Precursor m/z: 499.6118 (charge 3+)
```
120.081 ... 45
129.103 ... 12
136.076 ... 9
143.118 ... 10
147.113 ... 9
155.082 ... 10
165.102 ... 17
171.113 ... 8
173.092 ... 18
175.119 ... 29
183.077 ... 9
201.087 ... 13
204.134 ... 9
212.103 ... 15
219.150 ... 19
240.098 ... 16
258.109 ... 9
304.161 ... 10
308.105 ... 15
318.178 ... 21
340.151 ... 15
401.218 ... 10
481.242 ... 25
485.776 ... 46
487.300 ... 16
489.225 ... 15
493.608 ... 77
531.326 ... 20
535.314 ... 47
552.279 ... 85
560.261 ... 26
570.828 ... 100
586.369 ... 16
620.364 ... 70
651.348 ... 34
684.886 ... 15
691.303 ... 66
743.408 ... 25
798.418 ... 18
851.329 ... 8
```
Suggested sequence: QEVAVARPDGSLVR
Match confidence: confident, 99%
Other contenders: none
Modified residues: none
Chemical formula: C63H109N21O21
Calculated mass: 1495.8107 Da
Precursor mass error: +1.9 ppm
Matched intensity: 47%
Cleavages seen: 8 of 13
Precursor neutral mass: 1495.814 Da
Residues the ladder does not order: A6-R7, P8-D9, G10-V13
Peak identities:
* 175.119 = y1
* 531.326 = y5
* 743.408 = y7
* 485.776 = y9++
* 535.314 = y10++
* 570.828 = y11++
* 620.364 = y12++
* 684.886 = y13++
* 258.109 = b2
* 240.098 = b2-H2O
* 340.151 = b3-NH3
* 493.608 = precursor-H2O+++
* 143.118 = internal VA-CO
* 171.113 = internal VA
Looks chimeric with: EAFVAYNGK, charge 2, m/z 499.75; its peaks: y1 147.113, b2 201.087, y2 204.134, y3 318.178, y4 481.242, y5 552.279, y6 651.348, y7 798.418

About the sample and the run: Organism(s): Moorella thermoacetica ATCC 39073. Experimental condition: strain: ATCC 39073. Proteins were proteolysed with trypsin. Instrument used: Orbitrap Fusion Lumos. Fragmentation used: HCD.